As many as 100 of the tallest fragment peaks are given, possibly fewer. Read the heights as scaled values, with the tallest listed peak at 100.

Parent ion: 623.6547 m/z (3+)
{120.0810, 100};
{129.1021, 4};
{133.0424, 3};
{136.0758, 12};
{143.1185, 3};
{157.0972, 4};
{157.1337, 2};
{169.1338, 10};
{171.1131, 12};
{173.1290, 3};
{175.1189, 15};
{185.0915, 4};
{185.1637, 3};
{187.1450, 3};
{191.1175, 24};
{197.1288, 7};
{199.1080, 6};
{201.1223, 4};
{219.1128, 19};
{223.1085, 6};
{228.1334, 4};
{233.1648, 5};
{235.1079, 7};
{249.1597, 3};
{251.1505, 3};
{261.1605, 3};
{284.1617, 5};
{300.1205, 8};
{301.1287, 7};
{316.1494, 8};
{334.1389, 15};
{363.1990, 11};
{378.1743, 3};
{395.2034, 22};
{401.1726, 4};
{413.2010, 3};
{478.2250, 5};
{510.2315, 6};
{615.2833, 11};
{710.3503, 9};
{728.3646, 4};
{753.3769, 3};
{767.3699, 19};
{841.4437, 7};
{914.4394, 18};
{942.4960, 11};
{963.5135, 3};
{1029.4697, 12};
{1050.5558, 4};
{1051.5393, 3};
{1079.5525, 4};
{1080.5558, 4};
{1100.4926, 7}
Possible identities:
* TPSDLIYHTLLHDTSR: very strong, 99%
Modified residues: none | Theoretical neutral mass: 1867.9428 Da | Intensity explained: 28% | Bond coverage: 10 of 15 | Protein: Glycine cleavage system transcriptional activator (gcvA, B4F2E9) | Species: Proteus mirabilis | Neutral mass: 1867.942 Da
Peaks accounted for: 136.0758 = immonium Y, 171.1131 = a2, 175.1189 = y1, 199.1080 = b2, 300.1205 = PSD internal, 316.1494 = SDL internal, 363.1990 = y3, 401.1726 = b4, 413.2010 = PSDL internal, 478.2250 = y4, 615.2833 = y5, 710.3503 = y6-H2O, 728.3646 = y6, 841.4437 = y7, 942.4960 = y8, 1079.5525 = y9, 1080.5558 = y9 isotope
Probable co-eluting peptide: FADFGSLDYGR/2 at m/z 624.29, with 219.1128 = b2, 334.1389 = b3, 395.2034 = y3, 510.2315 = y4, 767.3699 = y7, 914.4394 = y8, 1100.4926 = y10

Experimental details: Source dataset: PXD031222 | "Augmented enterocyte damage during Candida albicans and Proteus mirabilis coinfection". The study covers Candida albicans and Proteus mirabilis HI4320. Pellets were bead-beaten in SDS lysis buffer; supernatants were concentrated on C4 SPE. Proteins were reduced, alkylated, acetone-precipitated and digested with trypsin/LysC. Nano-LC on a 50 cm C18 column, positive ESI, Q Exactive HF data-dependent Top15 HCD, label-free. Recorded for this sample: strain: HI4320; medium: KBM cell culture medium; treatment: none (unconditioned medium); time: 5 h. Digest: trypsin. Instrument = Q Exactive HF.